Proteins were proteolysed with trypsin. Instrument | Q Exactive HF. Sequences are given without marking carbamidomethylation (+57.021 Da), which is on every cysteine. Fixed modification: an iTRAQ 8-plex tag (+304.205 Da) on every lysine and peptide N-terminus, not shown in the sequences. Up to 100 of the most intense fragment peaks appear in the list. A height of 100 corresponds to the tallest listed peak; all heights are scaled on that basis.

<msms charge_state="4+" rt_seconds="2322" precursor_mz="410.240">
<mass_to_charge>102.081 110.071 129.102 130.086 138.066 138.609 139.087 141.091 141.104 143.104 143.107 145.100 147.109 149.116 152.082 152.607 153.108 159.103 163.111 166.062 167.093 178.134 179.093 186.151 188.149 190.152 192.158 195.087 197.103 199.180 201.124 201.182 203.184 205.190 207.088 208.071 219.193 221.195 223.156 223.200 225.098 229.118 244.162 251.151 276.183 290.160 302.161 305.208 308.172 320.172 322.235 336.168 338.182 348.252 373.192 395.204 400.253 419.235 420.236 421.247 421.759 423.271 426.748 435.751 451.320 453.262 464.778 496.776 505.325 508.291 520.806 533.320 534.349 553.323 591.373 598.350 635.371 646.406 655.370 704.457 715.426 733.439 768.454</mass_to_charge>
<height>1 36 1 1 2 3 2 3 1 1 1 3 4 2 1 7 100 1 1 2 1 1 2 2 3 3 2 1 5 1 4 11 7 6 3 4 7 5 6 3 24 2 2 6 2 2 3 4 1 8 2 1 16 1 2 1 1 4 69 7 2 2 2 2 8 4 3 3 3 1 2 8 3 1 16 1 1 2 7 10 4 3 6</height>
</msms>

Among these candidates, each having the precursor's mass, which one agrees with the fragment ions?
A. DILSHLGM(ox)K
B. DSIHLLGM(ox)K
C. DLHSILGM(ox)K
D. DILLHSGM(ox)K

Choose A, DILSHLGM(ox)K. For the b and y ions, the match counts are 13 for A, 7 for B, 9 for C and 9 for D.

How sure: 0.99
Assigned peaks:
y(1) 451.32
y(2) 598.35
y(3) 655.37
y(4) 768.45
y(5)²⁺ 453.26
y(6)²⁺ 496.78
y(7)²⁺ 553.32
b(1) 420.24
b(2) 533.32
b(3) 646.41
b(4) 733.44
b(5)²⁺ 435.75
b(7)²⁺ 520.81
y(2)-CH4SO 534.35
y(3)-CH4SO 591.37
y(4)-CH4SO 704.46
y(6)-CH4SO²⁺ 464.78
b(4)-H2O 715.43
b(5)-H2O²⁺ 426.75
a(2) 505.33
HLG internal 308.17
LSH-H2O internal 320.17
LSH internal 338.18
SHLG internal 395.20
immonium H 110.07